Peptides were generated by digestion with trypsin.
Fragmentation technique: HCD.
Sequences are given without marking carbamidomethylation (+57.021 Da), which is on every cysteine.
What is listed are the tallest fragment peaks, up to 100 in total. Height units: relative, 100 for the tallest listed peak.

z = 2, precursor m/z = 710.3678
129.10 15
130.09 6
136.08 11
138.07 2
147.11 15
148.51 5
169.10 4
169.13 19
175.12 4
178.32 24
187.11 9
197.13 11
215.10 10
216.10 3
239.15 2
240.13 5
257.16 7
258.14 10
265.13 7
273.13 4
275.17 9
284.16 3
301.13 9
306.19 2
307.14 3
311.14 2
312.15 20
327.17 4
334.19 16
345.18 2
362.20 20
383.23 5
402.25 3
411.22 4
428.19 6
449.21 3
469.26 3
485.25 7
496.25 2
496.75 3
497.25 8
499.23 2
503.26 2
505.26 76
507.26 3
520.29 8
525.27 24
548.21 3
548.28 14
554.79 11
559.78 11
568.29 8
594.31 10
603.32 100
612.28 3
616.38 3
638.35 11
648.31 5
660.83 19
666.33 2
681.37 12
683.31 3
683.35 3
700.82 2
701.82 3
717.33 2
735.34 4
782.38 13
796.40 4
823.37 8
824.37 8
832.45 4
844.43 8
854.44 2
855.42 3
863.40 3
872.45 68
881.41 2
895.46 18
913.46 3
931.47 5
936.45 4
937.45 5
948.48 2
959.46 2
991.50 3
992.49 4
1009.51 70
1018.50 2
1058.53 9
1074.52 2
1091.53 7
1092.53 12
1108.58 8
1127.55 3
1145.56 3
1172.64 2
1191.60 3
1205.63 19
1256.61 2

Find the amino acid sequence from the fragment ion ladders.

Precursor m/z = 710.3678, charge = 2+, neutral mass = 1418.721 Da.

y series, read from the C-terminus, starting from water plus a proton (19.018):
y1 147.11: +128.09 = K
y2 275.17: +128.06 = Q
y3 362.20: +87.03 = S
y4 525.27: +163.07 = Y
y5 638.35: +113.08 = L/I
y7 872.45: +234.10 = tentatively A + Y, or F + S, or H + P, order unknown
y8 1009.51: +137.06 = H
y9 1108.58: +99.07 = V
y10 1205.63: +97.05 = P
From the end of the y ladder to the whole peptide (MH+): 214.10 = tentatively D + V, order unknown

b ladder as read from the N-terminus, with a proton (1.007) as the base:
b2 215.10: +214.09 = tentatively D + V, order unknown
b3 312.15: +97.05 = P
b4 411.22: +99.07 = V
b5 548.28: +137.06 = H
b7 782.38: +234.10 = tentatively A + Y, or F + S, or H + P, order unknown
b8 895.46: +113.08 = L/I
b9 1058.53: +163.07 = Y
b10 1145.56: +87.03 = S
From the final b ion to the full peptide (MH+, water subtracted): 256.16 = tentatively K + Q, order unknown

Putting the steps together: (214.09 Da)PVH(234.10 Da)LYSQK. This is not a full sequence. L stands for leucine or isoleucine, which have the same mass.

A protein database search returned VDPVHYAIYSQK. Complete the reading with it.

214.09: VD, 214.095 by calculation
234.10: YA, 234.100 by calculation
Peptide mass: 1418.719 Da (calculated).

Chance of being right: 99%
Identified fragments: y1+ = 147.11 | y2+ = 275.17 | y3+ = 362.20 | y4+ = 525.27 | y5+ = 638.35 | y7+ = 872.45 | y8+ = 1009.51 | y8++ = 505.26 | y9+ = 1108.58 | y9++ = 554.79 | y10+ = 1205.63 | y10++ = 603.32 | y11++ = 660.83 | b2+ = 215.10 | b3+ = 312.15 | b4+ = 411.22 | b5+ = 548.28 | b7+ = 782.38 | b8+ = 895.46 | b9+ = 1058.53 | b10+ = 1145.56 | y1-H2O+ = 129.10 | y1-NH3+ = 130.09 | y2-H2O+ = 257.16 | y2-NH3+ = 258.14 | y3-NH3+ = 345.18 | y4-H2O+ = 507.26 | y7-H2O+ = 854.44 | y7-NH3+ = 855.42 | y8-H2O+ = 991.50 | y8-NH3+ = 992.49 | y8-H2O++ = 496.25 | y8-NH3++ = 496.75 | y10-H2O++ = 594.31 | b10-H2O+ = 1127.55 | a2+ = 187.11 | a3+ = 284.16 | a4+ = 383.23 | a5+ = 520.29 | PV-CO internal = 169.13 | PV internal = 197.13 | SQ internal = 216.10 | HY-CO internal = 273.13 | HY internal = 301.13 | PVH internal = 334.19 | DPVH internal = 449.21 | HYAI internal = 485.25 | PVHY internal = 497.25 | PVHYA internal = 568.29 | PVHYAI internal = 681.37 | immonium Y = 136.08